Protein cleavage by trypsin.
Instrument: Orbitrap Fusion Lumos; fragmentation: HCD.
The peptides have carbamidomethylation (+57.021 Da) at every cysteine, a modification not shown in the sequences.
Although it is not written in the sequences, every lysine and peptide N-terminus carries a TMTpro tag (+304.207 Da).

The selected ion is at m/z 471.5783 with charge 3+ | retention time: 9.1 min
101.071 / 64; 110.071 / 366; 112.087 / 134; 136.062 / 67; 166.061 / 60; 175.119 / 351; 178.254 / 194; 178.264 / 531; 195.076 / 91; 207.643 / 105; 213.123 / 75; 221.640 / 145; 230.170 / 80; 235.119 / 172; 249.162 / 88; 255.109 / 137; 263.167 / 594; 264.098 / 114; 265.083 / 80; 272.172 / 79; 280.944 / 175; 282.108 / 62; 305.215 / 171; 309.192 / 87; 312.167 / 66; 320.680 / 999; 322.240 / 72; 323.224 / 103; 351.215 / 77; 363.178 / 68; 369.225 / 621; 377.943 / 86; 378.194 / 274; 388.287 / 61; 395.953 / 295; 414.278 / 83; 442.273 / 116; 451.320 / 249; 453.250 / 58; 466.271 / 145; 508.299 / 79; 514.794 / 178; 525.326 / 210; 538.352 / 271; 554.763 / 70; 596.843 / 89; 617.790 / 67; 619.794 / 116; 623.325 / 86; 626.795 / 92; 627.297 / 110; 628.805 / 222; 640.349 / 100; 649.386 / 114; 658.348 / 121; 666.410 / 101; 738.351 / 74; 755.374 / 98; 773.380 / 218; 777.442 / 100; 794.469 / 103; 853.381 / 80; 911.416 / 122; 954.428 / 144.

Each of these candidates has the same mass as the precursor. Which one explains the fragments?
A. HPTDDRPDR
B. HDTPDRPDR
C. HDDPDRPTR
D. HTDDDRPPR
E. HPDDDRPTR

D, peptide HTDDDRPPR.

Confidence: 99%
Assigned peaks:
110.071,immonium H
112.087,immonium R-17
175.119,y1
221.640,b1^2
263.167,y4^2
272.172,y2
305.215,tag ion
312.167,y5-17^2
320.680,y5^2
351.215,y3-18
369.225,y3
378.194,y6^2
414.278,a1
442.273,b1
508.299,y4-17
525.326,y4
623.325,y5-17
640.349,y5
658.348,b3
738.351,y6-17
755.374,y6
773.380,b4
853.381,y7-17
954.428,y8-17